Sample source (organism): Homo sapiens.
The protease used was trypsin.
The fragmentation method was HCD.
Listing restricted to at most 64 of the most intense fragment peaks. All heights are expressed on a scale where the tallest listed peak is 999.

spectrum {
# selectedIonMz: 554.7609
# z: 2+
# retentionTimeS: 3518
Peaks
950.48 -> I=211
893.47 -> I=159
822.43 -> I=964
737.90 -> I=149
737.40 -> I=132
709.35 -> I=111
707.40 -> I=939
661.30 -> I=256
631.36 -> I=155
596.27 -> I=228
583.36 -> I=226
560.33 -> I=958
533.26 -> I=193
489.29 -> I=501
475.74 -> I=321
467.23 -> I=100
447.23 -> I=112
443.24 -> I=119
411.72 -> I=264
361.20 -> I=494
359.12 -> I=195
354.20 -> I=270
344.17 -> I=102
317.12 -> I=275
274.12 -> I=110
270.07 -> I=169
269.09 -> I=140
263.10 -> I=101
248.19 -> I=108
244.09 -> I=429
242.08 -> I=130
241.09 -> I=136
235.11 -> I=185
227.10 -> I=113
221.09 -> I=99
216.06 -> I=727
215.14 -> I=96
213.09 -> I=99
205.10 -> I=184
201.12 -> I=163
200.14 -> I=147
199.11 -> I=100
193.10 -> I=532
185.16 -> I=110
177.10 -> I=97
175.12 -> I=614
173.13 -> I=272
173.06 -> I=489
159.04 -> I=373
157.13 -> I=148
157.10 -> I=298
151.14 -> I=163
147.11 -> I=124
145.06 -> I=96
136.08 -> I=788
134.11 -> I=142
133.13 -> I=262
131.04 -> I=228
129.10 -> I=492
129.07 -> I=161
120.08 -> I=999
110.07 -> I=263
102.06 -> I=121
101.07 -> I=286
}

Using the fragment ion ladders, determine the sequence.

Neutral precursor mass: 1107.507 Da, from m/z 554.7609 at charge 2+.

In the y series, reading runs from the C-terminus and begins at water plus a proton (19.018):
y1 175.12: +156.10 = R
y2 361.20: +186.08 = W
y3 489.29: +128.09 = K
y4 560.33: +71.04 = A
y5 707.40: +147.07 = F
y6 822.43: +115.03 = D
y7 893.47: +71.04 = A
y8 950.48: +57.01 = G
MH+ exceeds the last y ion by 158.03, corresponding to D with the terminal +43.01

The b-ion series, read from the N-terminus, with a start of 1.007 (one proton):
b1 159.04: +158.03 = D with the terminal +43.01
b2 216.06: +57.02 = G

The match is the peptide [Carbamyl]-DGADFAKWR. Its calculated mass is 1107.510 Da.

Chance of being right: 99%
Fragment matches: 101.07 int GA-CO; 120.08 F immonium; 129.07 int GA; 131.04 a1; 159.04 b1; 175.12 y1; 200.14 int AK; 216.06 b2; 235.11 int DF-CO; 244.09 int GAD; 263.10 int DF; 269.09 b3-H2O; 344.17 y2-NH3; 354.20 y5 2+; 361.20 y2; 411.72 y6 2+; 447.23 y7 2+; 475.74 y8 2+; 489.29 y3; 560.33 y4; 707.40 y5; 822.43 y6; 893.47 y7; 950.48 y8